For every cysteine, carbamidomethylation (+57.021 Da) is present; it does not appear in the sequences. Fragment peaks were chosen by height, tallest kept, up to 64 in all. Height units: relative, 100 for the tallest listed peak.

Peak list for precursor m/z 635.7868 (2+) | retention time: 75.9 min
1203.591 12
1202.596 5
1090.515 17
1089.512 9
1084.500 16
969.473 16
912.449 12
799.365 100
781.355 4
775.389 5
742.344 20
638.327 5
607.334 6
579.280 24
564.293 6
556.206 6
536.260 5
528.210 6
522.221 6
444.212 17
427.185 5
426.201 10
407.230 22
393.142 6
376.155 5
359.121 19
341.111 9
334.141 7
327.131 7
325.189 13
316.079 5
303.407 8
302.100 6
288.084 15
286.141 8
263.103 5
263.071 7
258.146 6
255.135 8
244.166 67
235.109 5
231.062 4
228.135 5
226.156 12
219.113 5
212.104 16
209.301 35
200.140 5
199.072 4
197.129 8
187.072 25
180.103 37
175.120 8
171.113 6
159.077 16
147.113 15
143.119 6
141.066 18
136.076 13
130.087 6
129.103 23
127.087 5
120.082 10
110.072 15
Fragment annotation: 147.113 = y1 +K, 244.166 = y2 +P, 407.230 = y3 +Y, 579.280 = y5 +GD, 742.344 = y6 +Y, 799.365 = y7 +G, 912.449 = y8 +L, 969.473 = y9 +G, 1084.500 = y10 +D, 187.072 = b2 +AD, 302.100 = b3 +D, 359.121 = b4 +G, 129.103 = y1-H2O, 130.087 = y1-NH3, 226.156 = y2-H2O, 781.355 = y7-H2O, 341.111 = b4-H2O, 159.077 = a2, 143.119 = GL-CO internal, 171.113 = GL internal, 228.135 = GLG internal, 231.062 = DD internal, 286.141 = DGL internal, 288.084 = DDG internal, 376.155 = DYP internal, 393.142 = GYGD internal, 136.076 = immonium Y
Match: ADDGLGYGDYPK [99%]
Mods: none
Monoisotopic mass: 1269.5513 Da
Matched intensity: 58%
Bonds covered: 9 of 11
Precursor neutral mass: 1269.559 Da
Residues the ladder does not order: A1-D2, G8-D9

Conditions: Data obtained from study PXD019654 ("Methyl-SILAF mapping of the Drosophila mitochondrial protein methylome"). Taxon: Drosophila melanogaster. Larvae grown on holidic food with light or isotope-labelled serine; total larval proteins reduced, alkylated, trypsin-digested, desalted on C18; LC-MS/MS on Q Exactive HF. Proteolytic enzyme: trypsin. Fragmentation was carried out by HCD.